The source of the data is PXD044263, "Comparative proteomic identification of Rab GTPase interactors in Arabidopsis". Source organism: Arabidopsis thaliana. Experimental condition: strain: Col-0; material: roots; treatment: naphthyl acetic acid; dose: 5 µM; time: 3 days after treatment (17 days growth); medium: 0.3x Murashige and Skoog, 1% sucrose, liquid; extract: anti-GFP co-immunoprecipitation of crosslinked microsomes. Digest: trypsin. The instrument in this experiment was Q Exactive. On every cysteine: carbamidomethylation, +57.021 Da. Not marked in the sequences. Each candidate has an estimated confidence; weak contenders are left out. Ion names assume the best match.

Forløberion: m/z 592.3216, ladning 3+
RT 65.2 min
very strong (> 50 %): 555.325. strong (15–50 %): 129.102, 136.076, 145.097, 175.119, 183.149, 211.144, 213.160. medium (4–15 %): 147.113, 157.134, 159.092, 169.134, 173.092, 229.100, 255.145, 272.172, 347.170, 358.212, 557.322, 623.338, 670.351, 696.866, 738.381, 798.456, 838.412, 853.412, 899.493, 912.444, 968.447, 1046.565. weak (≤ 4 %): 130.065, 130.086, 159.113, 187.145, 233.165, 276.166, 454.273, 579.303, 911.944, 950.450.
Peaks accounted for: a2 145.097, b2 173.092, y1 175.119, internal-PI-CO 183.149, internal-PI 211.144, y2-NH3 255.145, y2 272.172, internal-FAQ 347.170, internal-PIF 358.212, y5 555.325, y10-NH3²⁺ 579.303, y11²⁺ 623.338, y6 670.351, y12²⁺ 696.866, y8 899.493, y9 1046.565
Possible identities:
* TAPIFAQFTKDPSVPR, 99%
Molecular formula: C82H127N21O23; Monoisotopic mass: 1773.9414 Da; Error: +0.9 ppm; Intensity explained: 60%